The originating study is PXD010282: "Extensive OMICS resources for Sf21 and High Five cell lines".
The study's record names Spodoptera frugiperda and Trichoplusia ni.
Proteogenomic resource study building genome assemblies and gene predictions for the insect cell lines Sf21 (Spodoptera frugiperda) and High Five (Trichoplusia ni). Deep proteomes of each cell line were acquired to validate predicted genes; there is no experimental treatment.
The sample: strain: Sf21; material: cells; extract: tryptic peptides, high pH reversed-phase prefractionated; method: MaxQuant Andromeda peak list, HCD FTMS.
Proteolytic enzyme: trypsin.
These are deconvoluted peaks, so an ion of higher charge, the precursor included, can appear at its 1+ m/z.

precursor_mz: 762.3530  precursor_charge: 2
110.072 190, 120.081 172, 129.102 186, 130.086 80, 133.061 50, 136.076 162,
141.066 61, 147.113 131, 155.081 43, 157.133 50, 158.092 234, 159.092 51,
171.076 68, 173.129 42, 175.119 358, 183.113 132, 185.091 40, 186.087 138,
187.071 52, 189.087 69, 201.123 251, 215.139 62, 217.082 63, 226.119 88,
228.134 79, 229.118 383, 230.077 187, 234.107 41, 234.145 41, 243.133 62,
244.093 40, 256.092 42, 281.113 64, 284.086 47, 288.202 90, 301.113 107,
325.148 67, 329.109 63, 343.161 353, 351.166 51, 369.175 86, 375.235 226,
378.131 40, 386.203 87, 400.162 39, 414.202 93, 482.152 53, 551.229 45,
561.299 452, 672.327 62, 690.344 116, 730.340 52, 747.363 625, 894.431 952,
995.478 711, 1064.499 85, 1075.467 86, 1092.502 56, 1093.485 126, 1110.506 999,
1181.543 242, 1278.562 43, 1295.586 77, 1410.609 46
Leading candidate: LDNAN[Deamidated]TFGEGESLR
Probability: 99%
Mass error: +1.0 ppm
Matched intensity: 76%
Backbone bonds with an ion: 12 of 13
Precursor neutral mass: 1522.691 Da
Fragment assignments:
1110.51  y10
894.43  y8
995.48  y9
747.36  y7
561.30  y5
229.12  b2
175.12  y1
343.16  b3
201.12  a2
1181.54  y11
158.09  y1-NH3
375.24  y3
230.08  internal DN
120.08  immonium F
186.09  internal NA
1093.49  y10-NH3
690.34  y6
301.11  internal DNA
414.20  b4
288.20  y2
386.20  a4
1295.59  y12
189.09  internal N[Deamidated]T-CO
325.15  b3-H2O
217.08  internal N[Deamidated]T
672.33  y6-H2O
1092.50  y10-H2O
187.07  internal AN[Deamidated]
730.34  y7-NH3
1410.61  y13
1278.56  y12-NH3
244.09  internal GEG